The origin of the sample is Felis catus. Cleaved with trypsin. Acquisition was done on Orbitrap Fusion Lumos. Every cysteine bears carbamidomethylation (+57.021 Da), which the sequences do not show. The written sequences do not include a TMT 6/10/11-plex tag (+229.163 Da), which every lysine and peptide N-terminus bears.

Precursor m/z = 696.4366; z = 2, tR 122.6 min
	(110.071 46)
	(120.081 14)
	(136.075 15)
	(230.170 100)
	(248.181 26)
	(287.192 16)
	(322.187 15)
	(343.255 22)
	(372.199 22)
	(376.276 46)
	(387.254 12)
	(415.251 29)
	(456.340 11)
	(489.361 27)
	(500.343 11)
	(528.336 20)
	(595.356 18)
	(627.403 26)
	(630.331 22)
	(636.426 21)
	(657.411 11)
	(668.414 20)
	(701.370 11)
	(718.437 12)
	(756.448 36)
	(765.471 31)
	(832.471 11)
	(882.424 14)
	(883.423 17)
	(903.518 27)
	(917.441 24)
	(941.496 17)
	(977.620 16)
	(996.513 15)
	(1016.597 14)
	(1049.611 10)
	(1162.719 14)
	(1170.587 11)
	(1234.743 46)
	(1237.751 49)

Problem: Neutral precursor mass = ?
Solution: 1390.859 Da; that is (m/z − 1.00728) times 2.

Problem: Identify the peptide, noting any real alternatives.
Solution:
  GQLVEFLK [confident, 99%]

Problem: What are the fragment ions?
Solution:
- 120.08: immonium F
- 230.17: tag ion
- 287.19: b1
- 376.28: y1
- 387.25: a2
- 415.25: b2
- 489.36: y2
- 500.34: a3
- 528.34: b3
- 627.40: b4
- 636.43: y3
- 756.45: b5
- 765.47: y4
- 903.52: b6
- 977.62: y6
- 1016.60: b7

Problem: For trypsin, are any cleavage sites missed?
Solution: Count: 0.

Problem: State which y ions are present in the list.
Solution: y1, y2, y3, y4 and y6.

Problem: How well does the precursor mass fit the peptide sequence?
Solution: The m/z should be 696.4368 in theory, so the error is -0.2 ppm.